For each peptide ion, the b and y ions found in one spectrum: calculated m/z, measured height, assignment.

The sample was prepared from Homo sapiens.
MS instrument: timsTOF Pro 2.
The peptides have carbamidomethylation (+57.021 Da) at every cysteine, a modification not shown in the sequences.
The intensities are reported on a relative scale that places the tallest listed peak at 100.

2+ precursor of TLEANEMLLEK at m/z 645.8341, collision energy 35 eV
344.182 64 b3
389.239 55 y3
502.324 100 y4
633.364 37 y5
876.450 10 y7
947.487 71 y8
1076.529 48 y9

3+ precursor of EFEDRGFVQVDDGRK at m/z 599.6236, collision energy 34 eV
295.648 49 y5(2+)
360.235 54 y3
475.262 82 y4
590.289 63 y5
638.841 78 y11(2+)
689.358 100 y6
734.310 22 b6
760.876 83 y13(2+)
817.416 68 y7
825.879 42 b14(2+)
834.410 60 y14(2+)
881.379 80 b7
916.485 34 y8
980.447 62 b8
1063.553 10 y9
1108.506 56 b9

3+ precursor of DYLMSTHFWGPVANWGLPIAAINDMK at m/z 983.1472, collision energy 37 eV
392.182 55 b3
486.763 75 y9(2+)
507.223 97 y4
543.305 57 y10(2+)
620.307 43 y5
664.855 64 y12(2+)
668.295 100 b11(2+)
691.344 32 y6
757.395 42 y14(2+)
762.381 9 y7
875.466 40 y8
883.967 82 y17(2+)
903.409 89 b15(2+)
931.920 48 b16(2+)
972.518 77 y9
988.462 90 b17(2+)
1036.988 48 b18(2+)
1085.602 27 y10
1142.624 26 y11
1169.594 45 y21(2+)
1221.109 44 b22(2+)
1238.530 41 b10
1335.172 79 y24(2+)
1434.651 20 b12

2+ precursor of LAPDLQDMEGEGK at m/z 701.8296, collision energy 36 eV
765.308 100 y7
893.367 56 y8
1006.451 57 y9
1218.531 65 y11
1289.568 42 y12

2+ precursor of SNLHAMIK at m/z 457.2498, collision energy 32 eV
315.166 56 b3
391.237 30 y3
452.225 25 b4
462.274 100 y4
523.262 72 b5
599.333 21 y5
654.303 17 b6
712.417 14 y6
767.387 31 b7

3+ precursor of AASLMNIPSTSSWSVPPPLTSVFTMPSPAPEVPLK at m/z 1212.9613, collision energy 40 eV
474.238 57 b5
682.413 61 y6
701.365 65 b7
707.376 100 y13(2+)
850.503 47 y8
885.450 30 b9
1004.545 91 y19(2+)
1034.588 78 y10
1053.071 8 y20(2+)
1165.629 31 y11
1266.676 8 y12
1413.745 48 y13
1468.759 53 y28(2+)
1532.741 28 b15

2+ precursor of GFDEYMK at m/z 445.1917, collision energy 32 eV
278.153 38 y2
320.124 100 b3
441.217 65 y3
570.259 11 y4
685.286 56 y5
832.355 22 y6

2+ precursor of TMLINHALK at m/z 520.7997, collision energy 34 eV
233.095 57 b2
260.197 60 y2
331.234 100 y3
468.293 75 y4
582.336 64 y5
695.420 77 y6
710.365 41 b6
808.504 79 y7
939.544 17 y8

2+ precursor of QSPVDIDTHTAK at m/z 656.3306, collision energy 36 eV
216.098 34 b2
218.150 32 y2
313.151 13 b3
319.198 22 y3
412.219 21 b4
456.257 44 y4
527.246 15 b5
557.304 75 y5
640.330 19 b6
672.331 84 y6
785.415 84 y7
856.405 6 b8
900.442 100 y8
993.464 21 b9
999.511 40 y9
1096.563 77 y10
1165.548 10 b11
1183.595 14 y11

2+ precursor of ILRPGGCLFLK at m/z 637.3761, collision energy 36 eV
260.197 100 y2
383.277 60 b3
407.265 67 y3
520.349 42 y4
594.372 42 b6
754.403 96 b7
867.487 92 b8
891.476 79 y8
1014.555 55 b9
1047.577 57 y9
1127.639 42 b10
1160.661 42 y10

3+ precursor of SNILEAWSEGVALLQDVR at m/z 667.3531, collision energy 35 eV
274.187 83 y2
315.166 51 b3
389.214 43 y3
517.273 49 y4
628.330 100 b6
630.357 31 y5
743.441 66 y6
814.409 16 b7
814.478 82 y7
843.446 38 y15(2+)
901.441 45 b8
970.568 65 y9
1099.611 23 y10

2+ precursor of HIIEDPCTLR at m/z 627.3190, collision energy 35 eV
251.150 30 b2
364.234 32 b3
493.277 15 b4
549.281 13 y4
608.304 27 b5
646.334 100 y5
761.361 24 y6
865.387 6 b7
890.404 16 y7
966.435 14 b8
1003.488 27 y8
1116.572 15 y9

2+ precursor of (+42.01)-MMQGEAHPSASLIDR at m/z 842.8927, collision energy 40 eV
290.146 55 y2
403.230 70 y3
433.157 86 b3
490.179 52 b4
619.221 50 b5
690.259 100 b6
827.317 60 b7
858.468 25 y8
995.527 51 y9
1082.439 32 b10